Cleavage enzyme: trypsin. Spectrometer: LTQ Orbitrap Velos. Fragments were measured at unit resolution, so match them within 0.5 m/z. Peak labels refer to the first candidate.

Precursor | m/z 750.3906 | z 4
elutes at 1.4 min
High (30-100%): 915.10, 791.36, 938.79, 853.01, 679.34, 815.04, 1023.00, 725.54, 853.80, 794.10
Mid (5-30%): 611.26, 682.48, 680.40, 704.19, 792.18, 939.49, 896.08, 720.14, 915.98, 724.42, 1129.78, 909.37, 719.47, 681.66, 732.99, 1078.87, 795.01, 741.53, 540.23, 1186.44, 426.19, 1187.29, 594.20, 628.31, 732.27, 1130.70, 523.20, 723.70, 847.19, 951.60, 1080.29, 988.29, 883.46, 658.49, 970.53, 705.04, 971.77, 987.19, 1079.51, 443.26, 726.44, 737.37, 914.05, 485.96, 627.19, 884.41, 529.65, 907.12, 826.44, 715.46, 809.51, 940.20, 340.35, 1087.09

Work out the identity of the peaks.
915.10 y26³⁺ | 791.36 y22³⁺ | 938.79 y27³⁺ | 853.01 y24³⁺ | 679.34 y6 | 815.04 y23³⁺ or b16-H2O²⁺ | 1023.00 y19²⁺ | 725.54 y14²⁺ | 794.10 y15²⁺ | 611.26 b7-NH3 | 680.40 y6 isotope | 896.08 y25³⁺ | 724.42 b8-NH3 | 1129.78 y21²⁺ | 741.53 b8 | 540.23 b6-NH3 | 1186.44 y22²⁺ or b12 | 426.19 b5-NH3 | 628.31 b7 | 883.46 y8 | 970.53 y9 | 987.19 y18²⁺ | 1079.51 y20²⁺ | 443.26 b5 | 485.96 y9²⁺ | 907.12 y17²⁺ | 826.44 y7 | 809.51 y7-NH3 | 340.35 y6²⁺ | 1087.09 b22²⁺

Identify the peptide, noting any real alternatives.
ANAGENALTLAC[Carbamidomethyl]LLHPTPALSGFPHQVAK
How sure: secure, 99%
Lower-ranked matches: none in contention

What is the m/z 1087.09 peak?
That peak, m/z 1087.09, is b22²⁺: the first 22 residues (ANAGENALTLACLLHPTPALSG), charge 2+.

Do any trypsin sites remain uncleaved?
It has none.